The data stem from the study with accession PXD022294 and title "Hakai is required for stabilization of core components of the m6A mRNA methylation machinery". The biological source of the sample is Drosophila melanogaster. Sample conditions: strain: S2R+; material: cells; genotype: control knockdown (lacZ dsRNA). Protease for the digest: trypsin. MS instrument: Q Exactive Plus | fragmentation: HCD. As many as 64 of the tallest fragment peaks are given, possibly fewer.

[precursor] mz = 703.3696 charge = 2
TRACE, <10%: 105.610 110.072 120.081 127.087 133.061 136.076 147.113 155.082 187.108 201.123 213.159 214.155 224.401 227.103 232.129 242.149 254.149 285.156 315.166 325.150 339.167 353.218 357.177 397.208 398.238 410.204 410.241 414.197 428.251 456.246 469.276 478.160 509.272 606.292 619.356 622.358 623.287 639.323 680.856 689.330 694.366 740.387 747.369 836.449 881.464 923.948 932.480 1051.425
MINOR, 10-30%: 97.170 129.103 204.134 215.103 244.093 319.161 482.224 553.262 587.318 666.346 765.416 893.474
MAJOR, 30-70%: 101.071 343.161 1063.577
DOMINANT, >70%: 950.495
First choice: VDQLGGAVLAYDGK
Chance of being right: 99%
Chemical formula: C62H100N16O21 | Neutral mass: 1404.725 Da | Order not fixed by the main ion series: V1-D2
Peaks accounted for:
imm Q: 101.071
y1-H2O: 129.103
imm Y: 136.076
y1: 147.113
a2: 187.108
y2: 204.134
VL internal: 213.159
QL-CO internal: 214.155
b2: 215.103
QL internal: 242.149
DQ internal: 244.093
GGAV internal: 285.156
a3: 315.166
y3: 319.161
b3-H2O: 325.150
b3: 343.161
DQL internal: 357.177
DQLG internal: 414.197
a4: 428.251
b4: 456.246
y4: 482.224
y5: 553.262
y12-H2O++: 587.318
y6: 666.346
p-H2O++: 694.366
b8: 740.387
y7: 765.416
y8: 836.449
y9: 893.474
y10-H2O: 932.480
y10: 950.495
y11: 1063.577